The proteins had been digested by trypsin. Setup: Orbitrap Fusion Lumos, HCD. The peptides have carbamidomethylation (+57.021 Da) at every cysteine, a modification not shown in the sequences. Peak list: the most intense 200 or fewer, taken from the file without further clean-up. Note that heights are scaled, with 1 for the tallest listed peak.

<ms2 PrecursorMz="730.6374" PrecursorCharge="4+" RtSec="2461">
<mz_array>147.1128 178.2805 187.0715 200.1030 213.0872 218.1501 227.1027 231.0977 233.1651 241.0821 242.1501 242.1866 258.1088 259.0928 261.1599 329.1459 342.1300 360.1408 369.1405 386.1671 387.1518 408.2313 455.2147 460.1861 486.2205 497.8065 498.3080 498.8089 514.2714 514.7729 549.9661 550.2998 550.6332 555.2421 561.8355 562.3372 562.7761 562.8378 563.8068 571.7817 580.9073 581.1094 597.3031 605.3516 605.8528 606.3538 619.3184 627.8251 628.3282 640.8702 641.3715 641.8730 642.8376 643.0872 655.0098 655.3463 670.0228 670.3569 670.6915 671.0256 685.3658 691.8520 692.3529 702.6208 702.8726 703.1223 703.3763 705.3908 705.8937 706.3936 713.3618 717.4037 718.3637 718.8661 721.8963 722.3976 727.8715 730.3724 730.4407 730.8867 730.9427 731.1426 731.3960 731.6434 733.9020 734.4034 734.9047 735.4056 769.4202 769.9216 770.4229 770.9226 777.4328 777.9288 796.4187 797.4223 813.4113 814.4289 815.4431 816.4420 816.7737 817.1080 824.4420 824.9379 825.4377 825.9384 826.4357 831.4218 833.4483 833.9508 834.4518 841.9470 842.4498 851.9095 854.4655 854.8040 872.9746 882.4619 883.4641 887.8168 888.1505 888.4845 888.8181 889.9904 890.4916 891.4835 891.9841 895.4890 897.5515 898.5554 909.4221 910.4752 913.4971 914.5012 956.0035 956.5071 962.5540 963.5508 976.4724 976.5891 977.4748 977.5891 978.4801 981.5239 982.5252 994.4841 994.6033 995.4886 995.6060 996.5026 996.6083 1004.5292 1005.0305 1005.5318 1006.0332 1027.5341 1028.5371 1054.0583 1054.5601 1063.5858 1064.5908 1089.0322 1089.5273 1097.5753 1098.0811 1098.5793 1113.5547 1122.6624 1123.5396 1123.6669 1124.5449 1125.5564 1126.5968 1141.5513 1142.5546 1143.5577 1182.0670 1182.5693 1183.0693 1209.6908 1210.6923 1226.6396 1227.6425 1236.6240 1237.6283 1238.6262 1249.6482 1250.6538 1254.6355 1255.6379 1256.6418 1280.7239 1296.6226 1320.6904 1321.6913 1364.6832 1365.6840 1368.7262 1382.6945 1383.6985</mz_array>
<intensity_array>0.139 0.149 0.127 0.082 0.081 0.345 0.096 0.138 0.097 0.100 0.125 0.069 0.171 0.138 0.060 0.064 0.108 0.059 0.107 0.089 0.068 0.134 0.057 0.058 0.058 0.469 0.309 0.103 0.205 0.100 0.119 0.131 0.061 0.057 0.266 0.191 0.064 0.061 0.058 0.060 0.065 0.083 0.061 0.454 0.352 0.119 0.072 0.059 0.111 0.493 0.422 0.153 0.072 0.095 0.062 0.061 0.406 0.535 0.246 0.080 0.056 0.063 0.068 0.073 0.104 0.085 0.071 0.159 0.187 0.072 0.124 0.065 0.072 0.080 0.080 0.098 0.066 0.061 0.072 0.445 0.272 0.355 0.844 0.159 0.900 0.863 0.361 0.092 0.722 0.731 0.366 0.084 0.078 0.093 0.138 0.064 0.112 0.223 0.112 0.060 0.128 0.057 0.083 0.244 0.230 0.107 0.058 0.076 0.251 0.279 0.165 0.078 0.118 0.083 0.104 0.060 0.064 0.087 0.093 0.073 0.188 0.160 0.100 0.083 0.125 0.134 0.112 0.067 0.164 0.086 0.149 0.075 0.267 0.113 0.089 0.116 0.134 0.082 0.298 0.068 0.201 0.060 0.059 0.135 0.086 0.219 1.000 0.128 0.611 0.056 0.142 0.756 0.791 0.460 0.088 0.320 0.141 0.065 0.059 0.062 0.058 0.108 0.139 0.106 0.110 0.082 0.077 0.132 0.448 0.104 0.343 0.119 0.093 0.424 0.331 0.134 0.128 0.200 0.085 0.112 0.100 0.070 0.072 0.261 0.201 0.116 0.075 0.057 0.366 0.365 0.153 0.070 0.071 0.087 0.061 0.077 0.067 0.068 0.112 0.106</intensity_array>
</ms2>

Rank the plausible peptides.
1. EETLTRTYFLQAGEASGAPPARILEAK | 99%

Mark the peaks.
y(1) = 147.1128, y(2) = 218.1501, y(8) = 897.5515, y(9) = 994.6033, y(9)^2 = 497.8065, y(11) = 1122.6624, y(11)^2 = 561.8355, y(12) = 1209.6908, y(12)^2 = 605.3516, y(13) = 1280.7239, y(13)^2 = 640.8702, y(14)^2 = 705.3908, y(15)^2 = 733.9020, y(16)^2 = 769.4202, y(17)^2 = 833.4483, y(18)^2 = 889.9904, y(25)^3 = 887.8168, b(2) = 259.0928, b(3) = 360.1408, b(7) = 831.4218, b(8) = 994.4841, b(9) = 1141.5513, b(10) = 1254.6355, b(10)^2 = 627.8251, b(11) = 1382.6945, b(11)^2 = 691.8520, y(9)-H2O = 976.5891, y(17)-H2O^2 = 824.4420, y(17)-NH3^2 = 824.9379, b(2)-H2O = 241.0821, b(3)-H2O = 342.1300, b(4)-H2O = 455.2147, b(7)-H2O = 813.4113, b(8)-H2O = 976.4724, b(9)-H2O = 1123.5396, b(10)-H2O = 1236.6240, b(11)-H2O = 1364.6832, b(12)-H2O^2 = 718.3637, a(2) = 231.0977, a(9) = 1113.5547, a(10) = 1226.6396, internal GE = 187.0715, internal QA = 200.1030, internal FL-CO = 233.1651, internal LQ = 242.1501, internal AGE = 258.1088, internal FL = 261.1599, internal AGEA = 329.1459, internal QAGE = 386.1671, y(9)^2+i = 498.3080, y(9)^2+2i = 498.8089, y(11)^2+i = 562.3372, y(11)^2+2i = 562.8378, y(12)^2+i = 605.8528, y(12)^2+2i = 606.3538, y(13)^2+i = 641.3715, y(13)^2+2i = 641.8730, b(11)^2+i = 692.3529, y(14)^2+i = 705.8937, y(14)^2+2i = 706.3936, b(12)-H2O^2+i = 718.8661, y(15)^2+i = 734.4034, y(15)^2+2i = 734.9047, y(15)^2+3i = 735.4056, y(16)^2+i = 769.9216, y(16)^2+2i = 770.4229, y(16)^2+3i = 770.9226, y(17)-NH3^2+i = 825.4377, y(17)-NH3^2+2i = 825.9384, y(17)-NH3^2+3i = 826.4357, y(17)^2+i = 833.9508, y(17)^2+2i = 834.4518, y(25)^3+i = 888.1505, y(25)^3+2i = 888.4845, y(25)^3+3i = 888.8181, y(18)^2+i = 890.4916, y(8)+i = 898.5554, b(8)-H2O+i = 977.4748, y(9)-H2O+i = 977.5891, b(8)-H2O+2i = 978.4801, b(8)+i = 995.4886, y(9)+i = 995.6060, y(9)+2i = 996.6083, y(11)+i = 1123.6669, b(9)-H2O+i = 1124.5449, b(9)-H2O+2i = 1125.5564, b(9)+i = 1142.5546, b(9)+2i = 1143.5577, y(12)+i = 1210.6923, a(10)+i = 1227.6425, b(10)-H2O+i = 1237.6283, b(10)-H2O+2i = 1238.6262, b(10)+i = 1255.6379, b(10)+2i = 1256.6418, b(11)-H2O+i = 1365.6840, b(11)+i = 1383.6985

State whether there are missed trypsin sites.
Cleavage did not occur after R6 and R22; the total is 2.